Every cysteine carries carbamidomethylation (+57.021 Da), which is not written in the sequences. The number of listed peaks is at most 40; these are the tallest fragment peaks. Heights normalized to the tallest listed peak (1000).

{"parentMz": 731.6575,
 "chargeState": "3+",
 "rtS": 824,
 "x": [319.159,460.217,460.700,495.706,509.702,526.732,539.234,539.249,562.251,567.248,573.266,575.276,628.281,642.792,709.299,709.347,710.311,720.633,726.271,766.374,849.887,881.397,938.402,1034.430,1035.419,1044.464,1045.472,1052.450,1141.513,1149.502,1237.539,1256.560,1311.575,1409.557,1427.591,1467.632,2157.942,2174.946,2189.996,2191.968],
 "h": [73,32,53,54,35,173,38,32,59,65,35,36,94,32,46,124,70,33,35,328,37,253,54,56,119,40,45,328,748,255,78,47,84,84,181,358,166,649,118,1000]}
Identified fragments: {"y_3": 319.159, "y_5": 539.249, "y_7": 709.347, "y_8": 766.374, "y_9": 881.397, "y_10": 1044.464, "y_11": 1141.513, "y_12++": 628.281, "y_14": 1467.632, "b_8": 938.402, "b_9": 1052.450, "b_9++": 526.732, "b_10": 1149.502, "b_12": 1427.591, "y_11-H2O++": 562.251, "y_12-H2O": 1237.539, "b_6-NH3": 709.299, "b_8-H2O++": 460.700, "b_9-H2O": 1034.430, "b_9-NH3": 1035.419, "y_10 isotope": 1045.472}
Leading candidate: QQNHFAPDNPYN(deam)GGIGYGDK
ID confidence: probable, 90%
Mods: deamidation on N12 | Theoretical neutral mass: 2191.9559 Da | Precursor error: -2.4 ppm | Intensity explained: 57% | Bonds covered: 9 of 19 | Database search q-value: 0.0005 | Protein match: Cycloartenol synthase-like protein (Amuc_0525, B2UNZ3) | Species: Akkermansia muciniphila | Precursor neutral mass: 2191.951 Da | Stretches of unproven order: Q1-A6, P7-D8, G14-I15, G16-Y17, G18-K20

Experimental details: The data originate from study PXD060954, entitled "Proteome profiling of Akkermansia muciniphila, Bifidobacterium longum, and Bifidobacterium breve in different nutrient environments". Sample origin: Akkermansia muciniphila ATCC BAA-835. Conditions of this sample: strain: ATCC BAA-835; treatment: monoculture; medium: BHI base medium; material: cell pellet; time: 24 h. Proteins were cut into peptides with trypsin. Instrument | timsTOF Pro.